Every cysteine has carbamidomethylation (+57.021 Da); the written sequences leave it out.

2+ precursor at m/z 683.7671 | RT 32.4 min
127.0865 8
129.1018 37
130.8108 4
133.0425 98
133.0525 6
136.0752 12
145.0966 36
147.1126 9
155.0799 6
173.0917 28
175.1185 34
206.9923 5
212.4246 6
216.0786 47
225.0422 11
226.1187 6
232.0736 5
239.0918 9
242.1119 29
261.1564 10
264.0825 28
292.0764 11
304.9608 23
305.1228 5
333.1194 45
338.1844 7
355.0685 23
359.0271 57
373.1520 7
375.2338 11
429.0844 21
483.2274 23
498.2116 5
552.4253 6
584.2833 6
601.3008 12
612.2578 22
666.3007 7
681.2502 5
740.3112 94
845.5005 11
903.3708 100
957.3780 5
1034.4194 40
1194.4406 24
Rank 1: TACMYGANCYR [0.99]
Elemental formula: C55H83N17O18S3 | Precursor mass error: -4.9 ppm | Bonds covered: 8 of 10 | Protein match: Aprataxin and PNK-like factor (Aplf, Q9D842) | Location: 372-382 | Taxon: Mus musculus
Assignments:
- y1, 175.12
- y2, 338.18
- y3, 498.21
- y4, 612.26
- y6, 740.31
- y7, 903.37
- y8, 1034.42
- y9, 1194.44
- b2, 173.09
- b3, 333.12
- b2-H2O, 155.08
- a2, 145.10
- a3, 305.12
- int AC, 232.07
- int CM-CO, 264.08
- int CM, 292.08
- imm(C(cam)), 133.04
- imm(Y), 136.08

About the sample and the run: Organism(s): Mus musculus. The protein sample was treated with trypsin for digestion. Spectra were recorded on Q Exactive HF using HCD fragmentation.